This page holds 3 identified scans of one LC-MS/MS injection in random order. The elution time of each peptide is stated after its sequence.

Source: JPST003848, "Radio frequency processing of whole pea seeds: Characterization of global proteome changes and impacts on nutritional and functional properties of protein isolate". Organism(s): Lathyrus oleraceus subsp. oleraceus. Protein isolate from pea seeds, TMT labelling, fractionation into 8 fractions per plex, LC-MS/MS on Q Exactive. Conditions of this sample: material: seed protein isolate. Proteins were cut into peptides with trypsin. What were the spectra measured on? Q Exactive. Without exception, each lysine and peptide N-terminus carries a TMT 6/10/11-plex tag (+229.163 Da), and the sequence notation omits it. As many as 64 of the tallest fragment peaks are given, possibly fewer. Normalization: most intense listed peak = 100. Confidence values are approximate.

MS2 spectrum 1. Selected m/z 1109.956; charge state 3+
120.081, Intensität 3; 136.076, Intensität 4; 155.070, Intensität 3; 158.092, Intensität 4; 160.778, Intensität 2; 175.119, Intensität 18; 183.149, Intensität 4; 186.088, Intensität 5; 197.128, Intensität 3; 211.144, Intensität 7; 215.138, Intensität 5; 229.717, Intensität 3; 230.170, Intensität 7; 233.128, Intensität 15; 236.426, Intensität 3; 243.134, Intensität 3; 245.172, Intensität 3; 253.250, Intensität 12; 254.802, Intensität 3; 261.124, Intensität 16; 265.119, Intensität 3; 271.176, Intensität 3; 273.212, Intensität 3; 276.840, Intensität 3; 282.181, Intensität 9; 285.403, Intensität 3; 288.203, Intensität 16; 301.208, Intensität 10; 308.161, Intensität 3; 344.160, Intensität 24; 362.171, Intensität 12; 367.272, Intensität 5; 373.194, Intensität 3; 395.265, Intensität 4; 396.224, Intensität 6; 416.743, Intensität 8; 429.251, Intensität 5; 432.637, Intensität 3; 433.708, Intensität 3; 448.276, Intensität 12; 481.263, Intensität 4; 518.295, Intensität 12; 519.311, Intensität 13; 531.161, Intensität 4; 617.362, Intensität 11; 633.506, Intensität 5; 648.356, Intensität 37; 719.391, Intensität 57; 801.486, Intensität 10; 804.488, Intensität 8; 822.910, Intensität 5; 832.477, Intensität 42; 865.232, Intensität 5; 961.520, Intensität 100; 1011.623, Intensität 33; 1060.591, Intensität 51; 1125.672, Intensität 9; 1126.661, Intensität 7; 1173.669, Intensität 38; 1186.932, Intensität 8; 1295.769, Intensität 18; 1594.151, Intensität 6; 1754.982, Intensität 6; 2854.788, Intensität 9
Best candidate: AFAEALEVIPYTLAENAGLNPIAIVTELR - firm, 99%
Matched peaks: [(120.08, "Imm-F"), (136.08, "Imm-Y"), (158.09, "y1-NH3"), (175.12, "y1"), (183.15, "internal IP-CO"), (186.09, "internal NA"), (197.13, "internal TL-H2O"), (211.14, "internal IP"), (215.14, "internal TL"), (230.17, "intact tag"), (233.13, "internal PY-CO"), (243.13, "internal LE"), (261.12, "internal PY"), (265.12, "internal YT"), (271.18, "y2-NH3"), (273.21, "a1"), (282.18, "internal PIA"), (288.20, "y2"), (301.21, "b1"), (344.16, "internal PYT-H2O"), (362.17, "internal PYT"), (395.27, "internal PIAI"), (396.22, "internal NPIA"), (448.28, "b2"), (518.30, "y4"), (519.31, "b3"), (617.36, "y5"), (648.36, "b4"), (719.39, "b5"), (801.49, "y7"), (804.49, "a6"), (832.48, "b6"), (961.52, "b7"), (1011.62, "y9"), (1060.59, "b8"), (1125.67, "y10"), (1173.67, "b9"), (1295.77, "y12")]
tR = 112.6 min

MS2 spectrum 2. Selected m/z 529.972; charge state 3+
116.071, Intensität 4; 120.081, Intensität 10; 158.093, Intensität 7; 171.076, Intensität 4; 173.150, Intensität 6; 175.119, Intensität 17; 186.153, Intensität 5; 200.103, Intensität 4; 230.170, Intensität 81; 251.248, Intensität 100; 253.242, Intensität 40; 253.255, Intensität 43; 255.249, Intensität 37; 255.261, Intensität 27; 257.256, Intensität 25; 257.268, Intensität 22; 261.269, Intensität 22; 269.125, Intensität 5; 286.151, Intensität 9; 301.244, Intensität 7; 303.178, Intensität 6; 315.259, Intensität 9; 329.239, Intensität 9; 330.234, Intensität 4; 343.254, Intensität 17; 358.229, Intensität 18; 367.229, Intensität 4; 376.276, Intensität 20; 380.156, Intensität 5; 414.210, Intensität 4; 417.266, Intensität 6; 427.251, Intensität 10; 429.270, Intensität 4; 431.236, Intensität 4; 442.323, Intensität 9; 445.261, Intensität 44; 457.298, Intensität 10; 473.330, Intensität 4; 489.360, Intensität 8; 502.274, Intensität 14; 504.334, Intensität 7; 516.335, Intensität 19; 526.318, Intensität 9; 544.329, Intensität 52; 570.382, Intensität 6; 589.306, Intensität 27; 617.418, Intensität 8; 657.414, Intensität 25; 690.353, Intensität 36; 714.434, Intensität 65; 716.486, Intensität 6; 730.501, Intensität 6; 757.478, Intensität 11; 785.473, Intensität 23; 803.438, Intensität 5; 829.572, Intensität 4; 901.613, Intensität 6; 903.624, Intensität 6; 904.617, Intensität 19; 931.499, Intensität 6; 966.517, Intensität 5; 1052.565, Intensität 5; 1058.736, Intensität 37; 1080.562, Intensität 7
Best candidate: QSVLGAITSAQQR - firm, 99%
Matched peaks: [(158.09, "y1-NH3"), (175.12, "y1"), (230.17, "intact tag"), (286.15, "y2-NH3"), (303.18, "y2"), (330.23, "a1"), (358.23, "b1"), (414.21, "y3-NH3"), (417.27, "a2"), (427.25, "b2-H2O"), (431.24, "y3"), (445.26, "b2"), (502.27, "y4"), (516.34, "a3"), (526.32, "b3-H2O"), (544.33, "b3"), (589.31, "y5"), (657.41, "b4"), (690.35, "y6"), (714.43, "b5"), (757.48, "a6"), (785.47, "b6"), (803.44, "y7"), (931.50, "y9")]
tR = 48.9 min

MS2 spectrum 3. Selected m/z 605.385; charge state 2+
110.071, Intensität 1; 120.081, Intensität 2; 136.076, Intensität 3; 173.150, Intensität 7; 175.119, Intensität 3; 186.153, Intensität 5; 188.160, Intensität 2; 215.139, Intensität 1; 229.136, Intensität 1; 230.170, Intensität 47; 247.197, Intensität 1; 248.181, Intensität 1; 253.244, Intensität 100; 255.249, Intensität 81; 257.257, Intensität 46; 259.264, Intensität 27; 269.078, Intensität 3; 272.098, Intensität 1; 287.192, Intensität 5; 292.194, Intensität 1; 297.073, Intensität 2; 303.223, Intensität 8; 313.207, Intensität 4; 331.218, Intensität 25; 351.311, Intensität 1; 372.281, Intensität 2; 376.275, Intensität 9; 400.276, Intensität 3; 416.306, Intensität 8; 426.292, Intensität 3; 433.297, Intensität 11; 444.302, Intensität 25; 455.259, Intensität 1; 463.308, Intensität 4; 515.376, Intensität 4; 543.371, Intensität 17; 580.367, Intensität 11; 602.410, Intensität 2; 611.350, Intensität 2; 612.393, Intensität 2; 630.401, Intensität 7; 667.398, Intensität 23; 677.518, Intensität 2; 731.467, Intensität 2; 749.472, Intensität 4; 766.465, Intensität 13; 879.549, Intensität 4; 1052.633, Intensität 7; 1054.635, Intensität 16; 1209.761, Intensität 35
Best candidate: TIVSFGK - good, 85%; alternatively TLVSFGK - speculative, 10%
Matched peaks for the leading candidate: [(120.08, "Imm-F"), (230.17, "intact tag"), (303.22, "a1"), (331.22, "b1"), (376.28, "y1"), (416.31, "a2"), (426.29, "b2-H2O"), (433.30, "y2"), (444.30, "b2"), (515.38, "a3"), (543.37, "b3"), (580.37, "y3"), (602.41, "a4"), (612.39, "b4-H2O"), (630.40, "b4"), (667.40, "y4"), (766.47, "y5"), (879.55, "y6"), (1209.76, "precursor")]
tR = 51.8 min